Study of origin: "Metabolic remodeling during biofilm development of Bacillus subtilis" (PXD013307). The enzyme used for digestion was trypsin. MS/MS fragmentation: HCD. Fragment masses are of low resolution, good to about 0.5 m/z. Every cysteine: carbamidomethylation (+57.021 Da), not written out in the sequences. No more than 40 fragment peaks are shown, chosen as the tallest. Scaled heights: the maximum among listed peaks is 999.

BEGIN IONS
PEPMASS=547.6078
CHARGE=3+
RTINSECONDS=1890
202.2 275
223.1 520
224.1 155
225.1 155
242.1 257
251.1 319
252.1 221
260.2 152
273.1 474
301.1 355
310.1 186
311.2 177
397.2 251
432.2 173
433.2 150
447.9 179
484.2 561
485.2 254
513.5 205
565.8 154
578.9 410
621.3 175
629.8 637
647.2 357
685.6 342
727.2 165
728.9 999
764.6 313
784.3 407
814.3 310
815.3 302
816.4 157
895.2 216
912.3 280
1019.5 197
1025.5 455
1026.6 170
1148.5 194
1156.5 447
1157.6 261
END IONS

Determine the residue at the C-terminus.
Lysine, written K.

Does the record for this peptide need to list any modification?
No reportable modification.

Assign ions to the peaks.
* 310.1 = y2+
* 397.2 = y3+
* 484.2 = y4+
* 647.2 = y5+
* 784.3 = y6+
* 912.3 = y7+
* 1025.5 = y8+
* 513.5 = y8++
* 1156.5 = y9+
* 578.9 = y9++
* 685.6 = y12++
* 728.9 = y13++
* 764.6 = y14++
* 301.1 = a4+
* 1026.6 = y8+ M+1

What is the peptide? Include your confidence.
LASGGVMLQHYSSYK
Estimated confidence: confident

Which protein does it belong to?
N-acetyl-S-alkylcysteine monooxygenase (cmoO, O34846), residues 72 to 86.

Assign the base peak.
m/z 728.9 is identified as y13++, representing the last 13 residues (SGGVMLQHYSSYK), charge 2+.

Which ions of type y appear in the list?
y2, y3, y4, y5, y6, y7, y8, y9, y12, y13 and y14.